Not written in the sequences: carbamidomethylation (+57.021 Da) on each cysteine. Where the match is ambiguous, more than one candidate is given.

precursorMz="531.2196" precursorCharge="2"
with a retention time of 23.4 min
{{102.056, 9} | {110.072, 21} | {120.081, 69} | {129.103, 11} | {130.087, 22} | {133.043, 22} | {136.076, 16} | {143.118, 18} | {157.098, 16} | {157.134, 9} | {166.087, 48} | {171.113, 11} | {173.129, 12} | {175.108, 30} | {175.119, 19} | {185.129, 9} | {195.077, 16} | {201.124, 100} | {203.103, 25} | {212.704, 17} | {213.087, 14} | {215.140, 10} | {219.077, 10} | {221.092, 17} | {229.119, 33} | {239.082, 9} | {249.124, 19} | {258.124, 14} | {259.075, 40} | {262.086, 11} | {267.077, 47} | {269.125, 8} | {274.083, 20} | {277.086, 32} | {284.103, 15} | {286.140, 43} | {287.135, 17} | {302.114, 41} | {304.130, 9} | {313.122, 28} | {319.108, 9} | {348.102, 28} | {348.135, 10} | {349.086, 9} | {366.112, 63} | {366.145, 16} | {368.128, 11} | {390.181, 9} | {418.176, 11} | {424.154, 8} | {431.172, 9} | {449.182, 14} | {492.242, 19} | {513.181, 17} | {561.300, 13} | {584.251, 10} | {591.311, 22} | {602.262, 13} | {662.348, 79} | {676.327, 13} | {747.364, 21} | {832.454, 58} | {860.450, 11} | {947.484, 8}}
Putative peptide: TTCTGVEM(ox)F
Est. probability: 0.50
Measured neutral mass: 1060.425 Da
Fragment assignments: 120.081 immonium F, 166.087 y1, 175.108 a2, 313.122 y2, 203.103 b2, 133.043 immonium C(cam), 249.124 y2-CH4SO, 602.262 b6-H2O, 102.056 immonium E, 424.154 y3-H2O

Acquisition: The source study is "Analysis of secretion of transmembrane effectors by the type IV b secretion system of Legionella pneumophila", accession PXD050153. This one is from Legionella pneumophila. Digest: trypsin. Fragmentation was carried out by HCD, with Q Exactive as the instrument.